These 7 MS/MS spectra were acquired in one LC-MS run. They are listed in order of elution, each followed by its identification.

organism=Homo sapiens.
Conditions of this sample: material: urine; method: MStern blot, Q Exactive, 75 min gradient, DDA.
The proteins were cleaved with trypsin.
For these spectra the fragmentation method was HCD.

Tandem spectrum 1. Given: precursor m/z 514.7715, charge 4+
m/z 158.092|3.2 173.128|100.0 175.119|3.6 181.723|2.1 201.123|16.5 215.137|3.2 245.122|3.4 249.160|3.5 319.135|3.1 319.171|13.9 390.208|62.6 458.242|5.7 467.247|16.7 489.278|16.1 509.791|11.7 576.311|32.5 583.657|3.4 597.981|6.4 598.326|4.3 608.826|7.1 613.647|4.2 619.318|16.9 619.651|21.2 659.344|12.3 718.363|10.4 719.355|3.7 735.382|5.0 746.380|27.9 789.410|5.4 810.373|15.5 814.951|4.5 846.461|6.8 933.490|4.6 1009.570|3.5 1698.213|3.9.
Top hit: SLYNLRGNKSISM[Oxidation]SVAGSR
Match probability: 90%
Annotation: y1-NH3 = 158.09, a2 = 173.13, y1 = 175.12, b2 = 201.12, y2-NH3 = 245.12, y3 = 319.17, y4 = 390.21, y5 = 489.28, y6 = 576.31, y17+++ = 619.32, y17+++ 13C = 619.65, y7-CH4SO = 659.34, y8-CH4SO = 746.38, y8 = 810.37

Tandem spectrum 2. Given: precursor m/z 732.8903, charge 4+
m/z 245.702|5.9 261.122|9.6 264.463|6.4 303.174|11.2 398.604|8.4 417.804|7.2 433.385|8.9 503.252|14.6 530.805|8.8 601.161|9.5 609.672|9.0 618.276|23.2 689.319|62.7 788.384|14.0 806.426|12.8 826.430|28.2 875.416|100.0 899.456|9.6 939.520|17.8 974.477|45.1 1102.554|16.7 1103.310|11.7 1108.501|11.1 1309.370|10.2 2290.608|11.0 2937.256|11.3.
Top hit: LRAEIENIKKQC[Carbamidomethyl]QTLQVSVADAEQR selected as M+1
Match probability: 90%
Annotation: y2 = 303.17, y4 = 503.25, y5 = 618.28, y6 = 689.32, y7 = 788.38, b13++ = 806.43, b7 = 826.43, y8 = 875.42, b8 = 939.52, y9 = 974.48, y10 = 1102.55

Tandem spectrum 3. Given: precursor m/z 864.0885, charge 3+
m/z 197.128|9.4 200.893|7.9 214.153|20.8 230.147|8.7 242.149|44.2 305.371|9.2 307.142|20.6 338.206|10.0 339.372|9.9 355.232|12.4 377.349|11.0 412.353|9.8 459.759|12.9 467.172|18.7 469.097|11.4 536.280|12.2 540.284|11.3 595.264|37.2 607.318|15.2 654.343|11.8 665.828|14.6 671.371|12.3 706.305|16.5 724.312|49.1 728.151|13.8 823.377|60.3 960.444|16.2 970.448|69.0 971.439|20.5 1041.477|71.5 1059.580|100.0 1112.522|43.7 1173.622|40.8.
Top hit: ATKEQLKAVMDDFAAFVEKC[Carbamidomethyl]C[Carbamidomethyl]K selected as M+1
Match probability: 90%
Annotation: int QL-CO = 214.15, int TK = 230.15, int QL = 242.15, y2 = 307.14, y3 = 467.17, b5-H2O = 540.28, y4 = 595.26, b6-NH3 = 654.34, b12++ = 665.83, b6 = 671.37, y5-H2O = 706.31, y5 = 724.31, y6 = 823.38, y7 = 970.45, y8 = 1041.48, y9 = 1112.52

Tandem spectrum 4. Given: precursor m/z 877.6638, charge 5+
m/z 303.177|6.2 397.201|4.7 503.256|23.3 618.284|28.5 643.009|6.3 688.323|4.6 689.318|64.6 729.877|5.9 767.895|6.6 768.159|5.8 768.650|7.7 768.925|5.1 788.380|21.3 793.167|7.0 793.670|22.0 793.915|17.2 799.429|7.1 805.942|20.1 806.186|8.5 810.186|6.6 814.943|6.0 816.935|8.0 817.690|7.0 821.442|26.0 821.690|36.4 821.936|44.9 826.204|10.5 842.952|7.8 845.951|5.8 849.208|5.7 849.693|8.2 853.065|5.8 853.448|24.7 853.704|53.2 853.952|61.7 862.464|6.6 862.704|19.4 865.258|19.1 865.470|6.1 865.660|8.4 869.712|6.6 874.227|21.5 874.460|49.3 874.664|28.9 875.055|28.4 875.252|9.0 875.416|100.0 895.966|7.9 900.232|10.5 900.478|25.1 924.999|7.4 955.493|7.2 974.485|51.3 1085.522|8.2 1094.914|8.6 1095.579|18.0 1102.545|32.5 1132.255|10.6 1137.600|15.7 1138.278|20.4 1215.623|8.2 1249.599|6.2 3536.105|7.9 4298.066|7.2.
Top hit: SEIAELNRM[Oxidation]IQRLRAEIENIKKQC[Carbamidomethyl]QTLQVSVADAEQR
Match probability: 90%
Annotation: y2 = 303.18, y4 = 503.26, y5 = 618.28, b16+++ = 643.01, y6 = 689.32, y7 = 788.38, b20+++ = 799.43, y8 = 875.42, b16-NH3++ = 955.49, y9 = 974.49, y10-NH3 = 1085.52, b27+++ = 1094.91, y10 = 1102.55, b28+++ = 1137.60, y11 = 1215.62

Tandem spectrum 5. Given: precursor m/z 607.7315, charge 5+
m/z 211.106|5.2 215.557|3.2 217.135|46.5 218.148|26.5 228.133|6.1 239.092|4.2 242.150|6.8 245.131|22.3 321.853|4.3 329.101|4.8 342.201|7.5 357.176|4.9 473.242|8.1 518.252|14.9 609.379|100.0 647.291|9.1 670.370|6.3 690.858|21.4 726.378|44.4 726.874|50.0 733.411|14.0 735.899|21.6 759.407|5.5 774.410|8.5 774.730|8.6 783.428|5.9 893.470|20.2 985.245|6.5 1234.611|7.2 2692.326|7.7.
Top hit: MLLDIKTRLEQEIATYRSLLEGQDAK
Match probability: 90%
Annotation: a2 = 217.14, y2 = 218.15, b2 = 245.13, int LLD = 342.20, b4 = 473.24, y5 = 518.25, y6 = 647.29, y12++ = 690.86, y13++ = 726.38, y13++ 13C = 726.87, b12++ = 735.90, p++++ = 759.41, y20+++ = 774.41, b13-H2O++ = 783.43

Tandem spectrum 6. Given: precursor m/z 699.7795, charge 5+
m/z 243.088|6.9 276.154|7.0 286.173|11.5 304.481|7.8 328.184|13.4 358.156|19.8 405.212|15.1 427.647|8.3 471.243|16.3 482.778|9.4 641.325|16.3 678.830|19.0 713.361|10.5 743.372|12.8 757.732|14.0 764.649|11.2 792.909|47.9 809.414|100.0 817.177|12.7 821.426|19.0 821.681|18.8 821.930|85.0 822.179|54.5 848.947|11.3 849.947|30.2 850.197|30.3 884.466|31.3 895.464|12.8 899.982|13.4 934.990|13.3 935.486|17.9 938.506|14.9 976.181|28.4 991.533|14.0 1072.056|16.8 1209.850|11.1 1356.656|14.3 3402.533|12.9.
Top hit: VLDLELKGDIEKC[Carbamidomethyl]LTAIVKC[Carbamidomethyl]ATSKPAFFAEK
Match probability: 90%
Annotation: y2 = 276.15, int LTA = 286.17, b3 = 328.18, int DLE = 358.16, y7++ = 405.21, int LDLE = 471.24, y5 = 641.33, y12++ = 678.83, y7 = 809.41, y15++ = 848.95, y16++ = 884.47, y24+++ = 895.46, b16++ = 899.98, y17++ = 934.99, y17++ 13C = 935.49, y18++ = 991.53, y12 = 1356.66

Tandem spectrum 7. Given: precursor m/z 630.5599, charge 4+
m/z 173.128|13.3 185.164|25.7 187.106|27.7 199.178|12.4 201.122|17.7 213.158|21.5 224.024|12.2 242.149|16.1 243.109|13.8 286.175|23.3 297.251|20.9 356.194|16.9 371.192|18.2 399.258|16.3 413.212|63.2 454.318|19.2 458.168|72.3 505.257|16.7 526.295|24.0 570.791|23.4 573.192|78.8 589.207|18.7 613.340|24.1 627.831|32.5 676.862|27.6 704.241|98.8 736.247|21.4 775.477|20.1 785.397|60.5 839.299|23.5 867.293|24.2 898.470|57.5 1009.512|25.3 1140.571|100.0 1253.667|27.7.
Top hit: MPC[Carbamidomethyl]AEDYLSVVLNQLC[Carbamidomethyl]VLHEK selected as M+1
Match probability: 90%
Annotation: int LS-CO = 173.13, int VL-CO = 185.16, int SV = 187.11, int LS = 201.12, int VL = 213.16, int QL = 242.15, int NQ = 243.11, int SVV = 286.18, int LSVV = 399.26, y3 = 413.21, int PC[Carbamidomethyl]AE = 458.17, y8-NH3++ = 505.26, y4 = 526.30, y9++ = 570.79, int PC[Carbamidomethyl]AED = 573.19, b5 = 589.21, y11++ = 676.86, b6 = 704.24, y6 = 785.40, a7 = 839.30, b7 = 867.29, y7 = 898.47, y8-NH3 = 1009.51, y9 = 1140.57, y10 = 1253.67